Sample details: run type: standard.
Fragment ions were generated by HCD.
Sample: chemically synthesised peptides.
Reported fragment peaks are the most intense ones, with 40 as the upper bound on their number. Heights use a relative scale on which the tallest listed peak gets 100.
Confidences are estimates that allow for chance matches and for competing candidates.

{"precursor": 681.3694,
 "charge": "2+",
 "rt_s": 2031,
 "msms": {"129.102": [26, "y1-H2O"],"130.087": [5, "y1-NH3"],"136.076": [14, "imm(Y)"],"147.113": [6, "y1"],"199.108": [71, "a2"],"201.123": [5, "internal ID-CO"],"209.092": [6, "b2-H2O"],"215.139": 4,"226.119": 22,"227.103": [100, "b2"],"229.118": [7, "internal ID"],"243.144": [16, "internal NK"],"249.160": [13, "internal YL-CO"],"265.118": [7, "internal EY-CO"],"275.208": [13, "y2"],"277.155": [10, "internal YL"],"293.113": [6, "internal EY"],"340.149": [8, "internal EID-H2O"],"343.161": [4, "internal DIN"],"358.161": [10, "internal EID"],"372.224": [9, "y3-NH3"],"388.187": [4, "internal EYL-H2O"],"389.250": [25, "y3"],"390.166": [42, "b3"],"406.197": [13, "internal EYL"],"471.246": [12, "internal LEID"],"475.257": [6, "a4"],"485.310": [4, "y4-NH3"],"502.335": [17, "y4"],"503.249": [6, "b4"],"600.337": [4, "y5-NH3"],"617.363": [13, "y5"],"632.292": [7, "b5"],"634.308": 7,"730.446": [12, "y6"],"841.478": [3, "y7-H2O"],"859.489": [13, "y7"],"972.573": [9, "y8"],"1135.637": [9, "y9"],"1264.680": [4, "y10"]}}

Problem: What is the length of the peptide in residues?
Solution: A total of 11 residues.

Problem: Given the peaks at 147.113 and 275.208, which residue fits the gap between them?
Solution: Here the gap is 128.095, a match for lysine (K) with its residue mass of 128.095.

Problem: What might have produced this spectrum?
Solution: PEYLEIDINKK
P(correct): 0.99

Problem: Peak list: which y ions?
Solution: y1, y2, y3, y4, y5, y6, y7, y8, y9 and y10.

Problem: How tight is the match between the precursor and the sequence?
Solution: Computed m/z 681.3692, giving +0.3 ppm error.

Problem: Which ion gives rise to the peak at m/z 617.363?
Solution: The ion y5 accounts for m/z 617.363: the last 5 residues (DINKK), charge 1+.

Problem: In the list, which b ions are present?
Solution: b2, b3, b4 and b5.